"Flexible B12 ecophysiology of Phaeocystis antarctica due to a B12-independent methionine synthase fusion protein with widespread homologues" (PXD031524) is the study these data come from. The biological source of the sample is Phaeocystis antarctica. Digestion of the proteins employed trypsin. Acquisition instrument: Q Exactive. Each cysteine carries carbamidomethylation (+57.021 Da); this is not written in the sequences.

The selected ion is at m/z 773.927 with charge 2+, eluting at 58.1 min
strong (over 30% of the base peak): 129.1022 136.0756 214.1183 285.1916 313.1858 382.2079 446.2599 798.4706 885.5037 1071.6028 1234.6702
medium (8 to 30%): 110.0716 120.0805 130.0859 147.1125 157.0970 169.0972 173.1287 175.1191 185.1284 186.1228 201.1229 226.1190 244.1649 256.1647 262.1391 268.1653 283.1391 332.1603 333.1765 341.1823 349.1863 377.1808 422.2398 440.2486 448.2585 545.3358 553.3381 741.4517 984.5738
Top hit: VGGVYSVSGPVVIADK
Confidence: 99%
Modifications: none
Chemical formula: C70H115N17O22
Intensity explained: 71%
Protein match: H(+)-transporting two-sector ATPase (PANT1444_LOCUS12218, A0A7S0HS40)
Location: 4-19
Species: Phaeocystis antarctica
Neutral mass: 1545.839 Da
Labelled peaks: a2 = 129.1022; y1-NH3 = 130.0859; Y immonium = 136.0756; y1 = 147.1125; b2 = 157.0970; int IA = 185.1284; a3 = 186.1228; b3 = 214.1183; y2 = 262.1391; a4 = 285.1916; b4 = 313.1858; y3 = 333.1765; int VSGP = 341.1823; int GGVY = 377.1808; y4 = 446.2599; y7 = 741.4517; y8 = 798.4706; y9 = 885.5037; y10 = 984.5738; y11 = 1071.6028; y12 = 1234.6702